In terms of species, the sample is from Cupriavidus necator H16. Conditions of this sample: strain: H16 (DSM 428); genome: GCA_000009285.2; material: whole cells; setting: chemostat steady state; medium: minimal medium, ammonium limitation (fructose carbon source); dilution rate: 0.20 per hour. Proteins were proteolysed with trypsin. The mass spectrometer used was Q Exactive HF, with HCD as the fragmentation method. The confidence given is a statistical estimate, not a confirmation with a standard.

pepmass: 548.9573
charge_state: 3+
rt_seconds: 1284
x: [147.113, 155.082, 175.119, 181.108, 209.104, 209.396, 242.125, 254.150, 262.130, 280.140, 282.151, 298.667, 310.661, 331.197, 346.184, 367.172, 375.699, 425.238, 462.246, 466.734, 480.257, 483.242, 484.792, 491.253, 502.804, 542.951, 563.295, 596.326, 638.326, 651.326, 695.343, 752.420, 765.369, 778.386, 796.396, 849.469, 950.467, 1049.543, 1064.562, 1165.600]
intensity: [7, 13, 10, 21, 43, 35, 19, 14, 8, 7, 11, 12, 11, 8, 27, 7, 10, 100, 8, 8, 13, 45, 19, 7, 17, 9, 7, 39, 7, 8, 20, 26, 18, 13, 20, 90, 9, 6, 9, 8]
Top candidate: HAASLTGGTPGVLHGNR - almost certain
Molecular formula: C69H113N25O22
Mass error: +0.5 ppm
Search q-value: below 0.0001
Organism: Cupriavidus necator
Precursor neutral mass: 1643.850 Da
Order not shown by the fragments: H1-A2, G15-N16
Annotated peaks:
155.082,internal PG
175.119,y_1
181.108,a_2
209.104,b_2
242.125,y_4++
254.150,internal PGV
262.130,b_3-H2O
280.140,b_3
282.151,b_6-H2O++
298.667,y_5++
310.661,b_7-H2O++
346.184,y_3
367.172,b_4
425.238,y_8++
462.246,b_5-H2O
466.734,b_11-H2O++
480.257,b_5
483.242,y_4
542.951,parent-H2O+++
563.295,b_6-H2O
596.326,y_5
638.326,b_7
695.343,b_8
752.420,y_7
778.386,b_9-H2O
796.396,b_9
849.469,y_8
950.467,b_11
1049.543,b_12
1064.562,y_11
1165.600,y_12